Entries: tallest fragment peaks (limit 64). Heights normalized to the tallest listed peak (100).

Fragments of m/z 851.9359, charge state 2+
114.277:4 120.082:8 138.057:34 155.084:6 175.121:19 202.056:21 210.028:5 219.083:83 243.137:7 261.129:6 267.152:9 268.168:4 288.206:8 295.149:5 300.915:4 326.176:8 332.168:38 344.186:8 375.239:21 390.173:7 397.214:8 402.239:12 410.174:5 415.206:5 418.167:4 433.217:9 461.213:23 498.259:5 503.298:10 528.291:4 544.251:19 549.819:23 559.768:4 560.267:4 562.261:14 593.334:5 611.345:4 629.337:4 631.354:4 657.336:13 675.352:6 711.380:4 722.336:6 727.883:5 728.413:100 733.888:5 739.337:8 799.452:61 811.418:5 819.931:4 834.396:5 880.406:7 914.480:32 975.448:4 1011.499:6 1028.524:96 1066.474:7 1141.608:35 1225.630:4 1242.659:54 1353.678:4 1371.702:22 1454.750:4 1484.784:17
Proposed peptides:
#1 AM[Oxidation]LETINDAPQQSIR (confident, 99%)
Modifications: oxidation on M2 | Matched intensity: 79% | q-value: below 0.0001 | Species: Leuconostoc gelidum | Precursor neutral mass: 1701.857 Da | Residues whose order the peaks leave open: A1-M2
Fragment matches:
m/z 728.413: y6
m/z 1028.524: y9
m/z 219.083: b2
m/z 799.452: y7
m/z 1242.659: y11
m/z 332.168: b3
m/z 1141.608: y10
m/z 914.480: y8
m/z 461.213: b4
m/z 1371.702: y12
m/z 375.239: y3
m/z 175.121: y1
m/z 544.251: b5-H2O
m/z 1484.784: y13
m/z 562.261: b5
m/z 657.336: b6-H2O
m/z 503.298: y4
m/z 433.217: a4
m/z 397.214: b4-CH4SO
m/z 344.186: int(LET)
m/z 288.206: y2
m/z 326.176: int(LET-H2O)
m/z 243.137: int(LE)
m/z 390.173: int(M[Oxidation]LE)
m/z 261.129: int(M[Oxidation]L)
m/z 1011.499: y9-NH3
m/z 675.352: b6
m/z 155.084: b2-CH4SO
m/z 498.259: b5-CH4SO
m/z 733.888: y13-H2O^2+
m/z 611.345: b6-CH4SO
m/z 975.448: b9
m/z 268.168: b3-CH4SO
m/z 631.354: y5
m/z 1225.630: y11-NH3
m/z 819.931: precursor-CH4SO^2+
m/z 711.380: y6-NH3

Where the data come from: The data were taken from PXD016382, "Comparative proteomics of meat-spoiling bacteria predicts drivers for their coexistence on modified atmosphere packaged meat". Experimental condition: material: bacterial cells; medium: meat simulation medium; time: exponential growth phase. Digestion protease: trypsin. The spectra come from Q Exactive HF-X, and fragmentation was by HCD.